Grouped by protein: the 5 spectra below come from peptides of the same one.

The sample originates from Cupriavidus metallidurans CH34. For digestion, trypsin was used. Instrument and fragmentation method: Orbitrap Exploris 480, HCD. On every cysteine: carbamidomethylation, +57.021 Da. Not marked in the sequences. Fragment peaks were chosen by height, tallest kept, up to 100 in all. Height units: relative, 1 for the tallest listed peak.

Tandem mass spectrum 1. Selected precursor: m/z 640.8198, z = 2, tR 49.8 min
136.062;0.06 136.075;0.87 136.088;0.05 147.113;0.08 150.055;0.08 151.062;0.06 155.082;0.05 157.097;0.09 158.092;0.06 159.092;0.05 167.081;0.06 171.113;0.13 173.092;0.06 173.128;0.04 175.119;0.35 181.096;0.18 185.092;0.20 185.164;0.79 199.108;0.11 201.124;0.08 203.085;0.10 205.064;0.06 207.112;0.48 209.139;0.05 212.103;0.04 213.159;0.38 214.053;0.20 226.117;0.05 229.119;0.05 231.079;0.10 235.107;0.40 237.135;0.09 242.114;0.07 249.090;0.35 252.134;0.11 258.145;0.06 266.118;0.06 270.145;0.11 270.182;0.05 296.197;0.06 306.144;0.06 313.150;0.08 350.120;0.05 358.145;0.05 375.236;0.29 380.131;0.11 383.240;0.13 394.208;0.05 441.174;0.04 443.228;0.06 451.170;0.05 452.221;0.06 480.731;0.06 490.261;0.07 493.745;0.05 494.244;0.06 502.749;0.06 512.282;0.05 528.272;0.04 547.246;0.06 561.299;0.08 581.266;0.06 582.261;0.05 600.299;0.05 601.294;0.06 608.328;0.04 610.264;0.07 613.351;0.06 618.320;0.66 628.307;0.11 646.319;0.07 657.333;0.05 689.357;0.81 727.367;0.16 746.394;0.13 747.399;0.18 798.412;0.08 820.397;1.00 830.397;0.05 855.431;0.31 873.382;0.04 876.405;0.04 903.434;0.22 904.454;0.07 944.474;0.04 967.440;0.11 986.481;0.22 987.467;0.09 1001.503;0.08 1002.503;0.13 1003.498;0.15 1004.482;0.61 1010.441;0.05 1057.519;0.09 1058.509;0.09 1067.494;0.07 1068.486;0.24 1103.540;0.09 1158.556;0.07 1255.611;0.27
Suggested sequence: IVTM[Oxidation]MAGADSIR (99%)
Peak labels: y1-NH3 (158.092); y1 (175.119); a2 (185.164); b2 (213.159); b3-H2O (296.197); internal-M[Oxidation]MA (350.120); y3 (375.236); internal-TM[Oxidation]M (380.131); b4-H2O (443.228); internal-TM[Oxidation]MA (451.170); y4 (490.261); y5 (561.299); y6-NH3 (601.294); y6 (618.320); y7 (689.357); y8 (820.397); y9-CH4SO (903.434); y9 (967.440); y10-CH4SO (1004.482); y10 (1068.486)

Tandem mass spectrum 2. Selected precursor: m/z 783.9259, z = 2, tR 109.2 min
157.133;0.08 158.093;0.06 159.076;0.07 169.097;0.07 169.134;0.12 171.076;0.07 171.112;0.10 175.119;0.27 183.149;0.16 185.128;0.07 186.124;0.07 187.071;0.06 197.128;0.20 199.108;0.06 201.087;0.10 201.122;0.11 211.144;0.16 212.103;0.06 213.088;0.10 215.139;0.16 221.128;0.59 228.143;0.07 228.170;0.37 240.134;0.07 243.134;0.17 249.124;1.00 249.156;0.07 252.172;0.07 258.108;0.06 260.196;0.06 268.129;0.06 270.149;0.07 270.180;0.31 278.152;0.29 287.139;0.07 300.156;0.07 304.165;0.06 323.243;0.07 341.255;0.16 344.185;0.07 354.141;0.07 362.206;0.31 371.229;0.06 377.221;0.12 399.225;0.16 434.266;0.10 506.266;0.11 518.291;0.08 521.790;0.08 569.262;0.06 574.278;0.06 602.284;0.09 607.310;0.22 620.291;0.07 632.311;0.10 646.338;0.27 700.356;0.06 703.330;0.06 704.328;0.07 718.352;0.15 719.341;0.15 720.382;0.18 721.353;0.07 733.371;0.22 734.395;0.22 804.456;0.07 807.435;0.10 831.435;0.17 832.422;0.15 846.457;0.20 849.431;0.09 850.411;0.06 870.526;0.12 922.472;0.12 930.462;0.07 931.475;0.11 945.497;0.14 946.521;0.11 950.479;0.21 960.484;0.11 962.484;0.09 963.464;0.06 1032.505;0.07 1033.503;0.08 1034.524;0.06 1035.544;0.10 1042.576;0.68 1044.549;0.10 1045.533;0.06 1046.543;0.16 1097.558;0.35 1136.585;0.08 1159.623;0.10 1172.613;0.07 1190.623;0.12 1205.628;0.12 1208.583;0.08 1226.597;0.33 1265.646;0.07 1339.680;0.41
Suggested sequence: VKLEFTELTEVMK (99%)
Peak labels: b2-NH3 (211.144); b2 (228.170); y2 (278.152); b3-H2O (323.243); b3 (341.255); internal-KLE (371.229); y3 (377.221); y4 (506.266); y5 (607.310); y6 (720.382); y12^2+ (734.395); y7-H2O (831.435); y7-NH3 (832.422); y7 (849.431); y8 (950.479); b9-NH3 (1044.549); y9 (1097.558); b10-H2O (1172.613); b10 (1190.623); y10-H2O (1208.583); y10 (1226.597); y11 (1339.680)

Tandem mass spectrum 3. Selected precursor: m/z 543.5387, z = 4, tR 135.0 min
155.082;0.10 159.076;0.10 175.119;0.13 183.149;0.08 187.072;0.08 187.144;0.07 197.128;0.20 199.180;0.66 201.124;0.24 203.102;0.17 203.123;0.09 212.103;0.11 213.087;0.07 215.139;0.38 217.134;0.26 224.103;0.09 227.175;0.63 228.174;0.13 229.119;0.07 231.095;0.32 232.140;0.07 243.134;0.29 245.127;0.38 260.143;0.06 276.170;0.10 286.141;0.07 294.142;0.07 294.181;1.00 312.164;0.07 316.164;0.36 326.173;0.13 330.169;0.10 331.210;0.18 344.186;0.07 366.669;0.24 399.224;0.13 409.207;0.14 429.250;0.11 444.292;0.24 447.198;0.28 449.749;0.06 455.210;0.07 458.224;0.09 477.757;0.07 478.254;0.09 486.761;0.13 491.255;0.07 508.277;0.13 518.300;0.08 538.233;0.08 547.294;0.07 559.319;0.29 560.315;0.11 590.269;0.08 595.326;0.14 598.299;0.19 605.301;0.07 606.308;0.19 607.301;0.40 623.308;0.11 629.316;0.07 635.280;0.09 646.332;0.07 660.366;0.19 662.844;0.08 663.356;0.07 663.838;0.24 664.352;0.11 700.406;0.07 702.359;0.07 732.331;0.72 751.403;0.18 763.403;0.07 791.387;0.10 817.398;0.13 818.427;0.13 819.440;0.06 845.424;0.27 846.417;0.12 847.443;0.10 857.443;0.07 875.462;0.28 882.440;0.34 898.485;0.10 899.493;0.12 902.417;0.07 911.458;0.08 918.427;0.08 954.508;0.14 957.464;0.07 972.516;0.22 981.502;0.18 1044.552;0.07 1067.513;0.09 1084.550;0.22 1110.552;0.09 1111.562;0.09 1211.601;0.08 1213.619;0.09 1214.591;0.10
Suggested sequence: VKLEFTELTEVMKDVDFK (99%)
Peak labels: b2 (228.174); y2-H2O (276.170); y2 (294.181); y3 (409.207); y8^2+ (491.255); y4 (508.277); y5-H2O (605.301); y10^2+ (606.308); y5 (623.308); y11^2+ (662.844); b6-H2O (700.406); b12-NH3^2+ (702.359); y6 (751.403); b7 (847.443); y7 (882.440); y8 (981.502); b9-NH3 (1044.552); y9 (1110.552); y9 isotope (1111.562); y10 (1211.601)
Further peaks fit a co-eluting peptide: LIIPFAPGGTTDIVGR, charge 3, m/z 542.98; its peaks: y1 (175.119); b2 (227.175); y2 (232.140); y3 (331.210); y4 (444.292); y5 (559.319); y6 (660.366); y9 (875.462); y10 (972.516)

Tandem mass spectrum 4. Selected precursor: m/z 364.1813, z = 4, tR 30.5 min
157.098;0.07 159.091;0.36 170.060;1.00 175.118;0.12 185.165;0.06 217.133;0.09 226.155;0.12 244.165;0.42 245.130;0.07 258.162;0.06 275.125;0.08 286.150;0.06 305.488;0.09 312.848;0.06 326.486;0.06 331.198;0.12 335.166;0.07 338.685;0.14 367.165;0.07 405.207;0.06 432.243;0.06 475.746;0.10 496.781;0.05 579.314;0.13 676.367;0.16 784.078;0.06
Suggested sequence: WVAM[Oxidation]HHPFTSPK (99%)
Peak labels: y3-H2O^2+ (157.098); W immonium (159.091); internal-PF-CO (217.133); y2-H2O (226.155); y2 (244.165); internal-PF (245.130); a2 (258.162); internal-HH (275.125); y3 (331.198); y6^2+ (338.685); y4 (432.243); y8^2+ (475.746); y5 (579.314); y6 (676.367)

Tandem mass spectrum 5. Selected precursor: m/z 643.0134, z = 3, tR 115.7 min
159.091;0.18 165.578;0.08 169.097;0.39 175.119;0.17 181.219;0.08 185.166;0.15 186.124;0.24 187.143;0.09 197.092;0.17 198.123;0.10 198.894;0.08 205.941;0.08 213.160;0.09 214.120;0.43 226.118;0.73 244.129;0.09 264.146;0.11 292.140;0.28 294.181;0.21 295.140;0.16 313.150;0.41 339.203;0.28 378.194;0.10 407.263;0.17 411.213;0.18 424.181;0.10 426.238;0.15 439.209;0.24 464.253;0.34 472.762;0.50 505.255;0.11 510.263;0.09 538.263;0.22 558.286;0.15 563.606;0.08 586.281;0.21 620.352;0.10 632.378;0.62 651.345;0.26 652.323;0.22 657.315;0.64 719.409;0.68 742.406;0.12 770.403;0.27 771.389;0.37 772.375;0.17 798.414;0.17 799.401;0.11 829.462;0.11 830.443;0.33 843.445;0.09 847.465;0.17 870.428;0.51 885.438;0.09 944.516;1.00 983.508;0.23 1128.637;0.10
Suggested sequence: VNPGHFFALPQSPQIFK (99%)
Peak labels: a2 (186.124); b2-NH3 (197.092); internal-PQ-CO (198.123); b2 (214.120); internal-PQ (226.118); internal-PGH (292.140); y2 (294.181); internal-PQS-H2O (295.140); internal-PQS (313.150); internal-LPQ (339.203); y3 (407.263); internal-LPQS (426.238); internal-PGHF (439.209); y8-NH3^2+ (464.253); y8^2+ (472.762); b5 (505.255); internal-PQSPQ (538.263); internal-PGHFF (586.281); y5 (632.378); internal-PQSPQI (651.345); b6 (652.323); internal-PGHFFA (657.315); y6 (719.409); a7 (771.389); b7 (799.401); y7-H2O (829.462); y7-NH3 (830.443); y7 (847.465); b8 (870.428); y8 (944.516); b9 (983.508); y10 (1128.637)

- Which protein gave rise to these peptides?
  Aspartate--tRNA(Asp/Asn) ligase (aspS, Q1LRG2).

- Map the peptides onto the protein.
  VNPGHFFALPQSPQIFK (186-202), VKLEFTELTEVMK (293-305), VKLEFTELTEVMKDVDFK (293-310), WVAMHHPFTSPK (454-465), IVTMMAGADSIR (548-559).

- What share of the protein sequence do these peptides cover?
  10% coverage, from 59 of 602 residues.